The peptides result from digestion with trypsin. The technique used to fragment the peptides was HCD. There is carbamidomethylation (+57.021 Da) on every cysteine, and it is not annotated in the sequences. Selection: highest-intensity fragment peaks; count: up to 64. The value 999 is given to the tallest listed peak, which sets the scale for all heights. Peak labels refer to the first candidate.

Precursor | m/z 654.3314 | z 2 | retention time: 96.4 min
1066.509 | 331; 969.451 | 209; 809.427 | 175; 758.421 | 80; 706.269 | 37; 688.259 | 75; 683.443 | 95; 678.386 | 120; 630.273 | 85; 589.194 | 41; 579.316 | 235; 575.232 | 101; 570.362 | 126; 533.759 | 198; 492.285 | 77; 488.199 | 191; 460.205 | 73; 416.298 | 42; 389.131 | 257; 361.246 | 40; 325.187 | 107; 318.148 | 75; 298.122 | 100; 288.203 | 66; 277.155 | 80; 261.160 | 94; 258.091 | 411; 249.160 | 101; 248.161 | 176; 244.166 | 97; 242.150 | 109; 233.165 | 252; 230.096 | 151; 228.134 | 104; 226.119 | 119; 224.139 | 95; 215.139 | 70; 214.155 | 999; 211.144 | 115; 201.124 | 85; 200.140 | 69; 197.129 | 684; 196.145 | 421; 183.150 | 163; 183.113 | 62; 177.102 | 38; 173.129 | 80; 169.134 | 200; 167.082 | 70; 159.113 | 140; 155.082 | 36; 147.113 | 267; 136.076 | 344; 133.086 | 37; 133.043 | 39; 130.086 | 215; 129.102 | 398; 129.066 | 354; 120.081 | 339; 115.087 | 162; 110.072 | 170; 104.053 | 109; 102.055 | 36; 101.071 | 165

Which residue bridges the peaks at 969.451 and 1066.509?
The step is 97.058; proline (P) has residue mass 97.053 and matches it.

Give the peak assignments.
147.113: y(1) | 248.161: y(2) | 361.246: y(3) | 492.285: y(4) | 579.316: y(5) | 678.386: y(6) | 809.427: y(7) | 969.451: y(8) | 1066.509: y(9) | 533.759: y(9)^2+ | 242.150: b(2) | 630.273: b(5) | 129.102: y(1)-H2O | 130.086: y(1)-NH3 | 224.139: b(2)-H2O | 101.071: a(1) | 214.155: a(2) | 318.148: int. MVS | 389.131: int. PCM | 488.199: int. PCMV | 575.232: int. PCMVS | 706.269: int. PCMVSM | 104.053: immonium M | 133.043: immonium C(cam)

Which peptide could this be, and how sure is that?
QIPCMVSMLTK, probability 99%

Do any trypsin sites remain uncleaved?
The peptide contains none.